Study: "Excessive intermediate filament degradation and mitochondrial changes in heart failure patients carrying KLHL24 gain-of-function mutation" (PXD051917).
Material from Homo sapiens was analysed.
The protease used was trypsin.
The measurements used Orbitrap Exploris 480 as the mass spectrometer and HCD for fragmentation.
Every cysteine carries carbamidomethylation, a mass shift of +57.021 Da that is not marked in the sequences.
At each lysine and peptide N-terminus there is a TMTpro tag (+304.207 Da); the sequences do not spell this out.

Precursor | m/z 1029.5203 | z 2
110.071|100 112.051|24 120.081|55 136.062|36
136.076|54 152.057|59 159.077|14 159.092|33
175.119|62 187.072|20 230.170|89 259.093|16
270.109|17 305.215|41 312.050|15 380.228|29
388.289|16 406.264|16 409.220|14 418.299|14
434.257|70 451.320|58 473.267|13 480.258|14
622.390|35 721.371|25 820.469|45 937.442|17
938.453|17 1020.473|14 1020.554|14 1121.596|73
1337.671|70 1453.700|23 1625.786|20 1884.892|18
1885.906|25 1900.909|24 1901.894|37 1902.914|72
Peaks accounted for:
175.12,y1
409.22,y3
480.26,y4
820.47,y7
1020.55,y9
1121.60,y10
1337.67,y12
434.26,b1
721.37,b4
937.44,b6
1020.47,b7-18
406.26,a1
120.08,Imm-F
305.22,whole tag
938.45,b6 M+1
Suggested sequence: ETADTDTAEQVIASFR, 99%
Chemical formula: C81[13C]7H141N21[15N]2O33; Monoisotopic mass: 2057.0238 Da; Precursor mass error: +1.1 ppm; Explained intensity: 39%; Bond coverage: 8 of 15; Species: Homo sapiens; Order not fixed by the main ion series: T2-D4, T5-D6, A8-E9, Q10-I12, S14-F15